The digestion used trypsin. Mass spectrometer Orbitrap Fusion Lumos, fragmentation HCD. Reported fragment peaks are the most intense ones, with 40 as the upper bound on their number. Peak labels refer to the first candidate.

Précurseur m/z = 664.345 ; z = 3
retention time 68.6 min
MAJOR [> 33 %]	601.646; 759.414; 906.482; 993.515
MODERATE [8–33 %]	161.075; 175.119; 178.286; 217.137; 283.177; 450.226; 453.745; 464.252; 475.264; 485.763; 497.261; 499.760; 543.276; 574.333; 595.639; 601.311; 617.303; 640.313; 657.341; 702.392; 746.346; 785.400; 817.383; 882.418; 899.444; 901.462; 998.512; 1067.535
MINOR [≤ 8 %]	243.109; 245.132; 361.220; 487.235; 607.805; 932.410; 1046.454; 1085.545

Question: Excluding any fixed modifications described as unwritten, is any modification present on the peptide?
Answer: No.

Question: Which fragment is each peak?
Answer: 993.515 = y9; 759.414 = y7; 906.482 = y8; 899.444 = b8; 475.264 = y4; 574.333 = y5; 702.392 = y6; 785.400 = b7; 998.512 = b9; 657.341 = b6; 217.137 = a2; 1067.535 = b10-H2O; 640.313 = b6-NH3; 453.745 = y8(2+); 175.119 = y1; 882.418 = b8-NH3; 497.261 = y9(2+); 245.132 = b2; 1085.545 = b10; 243.109 = int(NQ); 361.220 = y3; 487.235 = b4

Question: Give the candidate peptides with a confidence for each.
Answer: MLNQGLQNVSFGQVNSVR
Match probability: 99%